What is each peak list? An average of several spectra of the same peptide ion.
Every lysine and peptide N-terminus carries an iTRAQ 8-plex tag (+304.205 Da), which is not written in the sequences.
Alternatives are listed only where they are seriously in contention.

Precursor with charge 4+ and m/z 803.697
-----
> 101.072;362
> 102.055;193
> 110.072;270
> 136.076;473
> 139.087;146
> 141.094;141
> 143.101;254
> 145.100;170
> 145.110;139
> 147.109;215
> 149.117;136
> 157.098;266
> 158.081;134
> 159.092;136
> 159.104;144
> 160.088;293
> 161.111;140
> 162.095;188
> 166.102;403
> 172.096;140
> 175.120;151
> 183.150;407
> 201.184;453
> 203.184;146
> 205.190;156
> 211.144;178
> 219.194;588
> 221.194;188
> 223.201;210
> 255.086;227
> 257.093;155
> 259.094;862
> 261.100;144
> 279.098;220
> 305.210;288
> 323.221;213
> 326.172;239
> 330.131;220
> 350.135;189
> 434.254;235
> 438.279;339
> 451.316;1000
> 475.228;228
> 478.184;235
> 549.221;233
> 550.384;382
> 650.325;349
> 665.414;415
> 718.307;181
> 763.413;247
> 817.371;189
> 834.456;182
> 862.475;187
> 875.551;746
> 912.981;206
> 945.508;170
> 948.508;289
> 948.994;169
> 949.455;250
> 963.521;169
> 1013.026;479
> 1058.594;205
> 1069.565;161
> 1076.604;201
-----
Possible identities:
1. ETDIVTLPIQHDSAAELAQPLDVK, 99%
Modified residues: only the fixed ones
Molecular formula: C128[13C]14H235N35[15N]2O46
Explained intensity: 43%
Fragment matches: 101.07 -> immonium Q, 102.06 -> immonium E, 110.07 -> immonium H, 305.21 -> cleaved tag, 326.17 -> internal-PLD, 434.25 -> b1, 438.28 -> y5^2, 451.32 -> y1, 550.38 -> y2, 650.33 -> b3, 665.41 -> y3, 763.41 -> b4, 862.48 -> b5, 875.55 -> y5, 912.98 -> b14^2, 945.51 -> b6-H2O, 948.51 -> b15^2, 948.99 -> b15^2 M+1, 963.52 -> b6, 1013.03 -> b16^2, 1058.59 -> b7-H2O, 1069.57 -> b17^2, 1076.60 -> b7

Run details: The sample originates from Escherichia coli. Which fragmentation method? HCD.